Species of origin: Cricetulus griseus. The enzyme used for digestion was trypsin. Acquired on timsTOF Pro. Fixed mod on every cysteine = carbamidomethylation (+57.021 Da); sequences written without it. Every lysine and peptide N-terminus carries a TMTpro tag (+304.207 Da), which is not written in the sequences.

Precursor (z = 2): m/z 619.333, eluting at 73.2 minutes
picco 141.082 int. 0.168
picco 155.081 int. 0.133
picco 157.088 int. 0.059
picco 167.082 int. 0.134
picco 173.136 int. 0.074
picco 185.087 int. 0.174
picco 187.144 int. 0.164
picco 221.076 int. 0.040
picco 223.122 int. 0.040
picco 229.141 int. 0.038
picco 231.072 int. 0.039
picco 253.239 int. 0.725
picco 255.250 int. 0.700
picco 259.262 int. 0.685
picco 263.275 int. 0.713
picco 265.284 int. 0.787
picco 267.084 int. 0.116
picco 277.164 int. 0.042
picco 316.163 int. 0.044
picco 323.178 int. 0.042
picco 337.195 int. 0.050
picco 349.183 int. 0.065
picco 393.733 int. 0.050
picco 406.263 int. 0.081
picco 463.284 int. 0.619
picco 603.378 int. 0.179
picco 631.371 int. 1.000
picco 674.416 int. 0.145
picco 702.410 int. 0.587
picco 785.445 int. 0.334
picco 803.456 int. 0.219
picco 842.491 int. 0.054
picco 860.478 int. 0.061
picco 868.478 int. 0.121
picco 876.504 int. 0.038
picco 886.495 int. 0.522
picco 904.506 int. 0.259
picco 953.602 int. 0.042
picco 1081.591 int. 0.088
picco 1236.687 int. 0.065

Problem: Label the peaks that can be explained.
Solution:
y2	221.076
b1	406.263
b2	463.284
a4	603.378
b4	631.371
a5	674.416
b5	702.410
b6-H2O	785.445
b6	803.456
a7	876.504
b7-H2O	886.495
b7	904.506

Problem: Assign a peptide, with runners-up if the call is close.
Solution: TGPAATTLSD [99%]

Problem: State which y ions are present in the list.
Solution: y2.